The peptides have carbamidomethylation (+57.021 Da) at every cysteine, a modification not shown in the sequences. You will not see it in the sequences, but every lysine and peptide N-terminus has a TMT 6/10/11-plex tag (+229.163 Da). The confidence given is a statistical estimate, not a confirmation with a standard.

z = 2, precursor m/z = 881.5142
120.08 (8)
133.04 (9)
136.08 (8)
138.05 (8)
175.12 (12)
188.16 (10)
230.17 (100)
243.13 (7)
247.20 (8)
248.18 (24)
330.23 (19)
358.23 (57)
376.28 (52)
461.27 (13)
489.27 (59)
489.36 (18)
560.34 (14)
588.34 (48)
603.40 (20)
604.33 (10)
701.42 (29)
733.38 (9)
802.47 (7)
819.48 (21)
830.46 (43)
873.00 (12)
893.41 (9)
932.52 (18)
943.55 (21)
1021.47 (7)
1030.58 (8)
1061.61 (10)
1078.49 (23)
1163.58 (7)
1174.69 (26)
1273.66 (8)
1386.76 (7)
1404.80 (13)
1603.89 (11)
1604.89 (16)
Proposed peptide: QMVLELSENLK
Confidence: almost certain
Lower-ranked matches: none
Modified residues: only the fixed ones; Formula: C72[13C]8H138N16[15N]2O23S; Matched intensity: 76%; Source protein: CMP-N-acetylneuraminate-beta-galactosamide-alpha-2,3-sialyltransferase 1 (ST3GAL1, Q11201); Position in protein: 41-51; Species: Homo sapiens; Observed mass: 1761.014 Da; Order not fixed by the main ion series: none
Interpreted peaks: 376.28 (y1), 489.36 (y2), 603.40 (y3), 819.48 (y5), 1061.61 (y7), 1174.69 (y8), 1404.80 (y10), 358.23 (b1), 489.27 (b2), 588.34 (b3), 701.42 (b4), 830.46 (b5), 943.55 (b6), 1030.58 (b7), 1273.66 (b9), 1386.76 (b10), 330.23 (a1), 461.27 (a2), 560.34 (a3), 802.47 (a5), 873.00 (p-NH3++), 243.13 (internal LE), 230.17 (whole tag)
Further peaks fit a co-eluting peptide: TLCECAGGLECACPALLEYAR/3 at m/z 881.75, with 175.12 (y1), 604.33 (b3), 733.38 (b4), 893.41 (b5), 932.52 (y8), 1021.47 (b7), 1078.49 (b8), 1163.58 (y10)

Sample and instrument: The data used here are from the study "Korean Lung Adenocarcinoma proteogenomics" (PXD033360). The sample material stems from Homo sapiens. Experimental condition: material: lung tissue; clinical group: never-smoker lung adenocarcinoma without EGFR or ALK alteration; extract: tryptic peptides, high-pH reversed-phase fraction, global proteome; fraction: 8. Proteins were subjected to digestion with trypsin. The peptide ions were fragmented by HCD; the mass spectrometer was Q Exactive.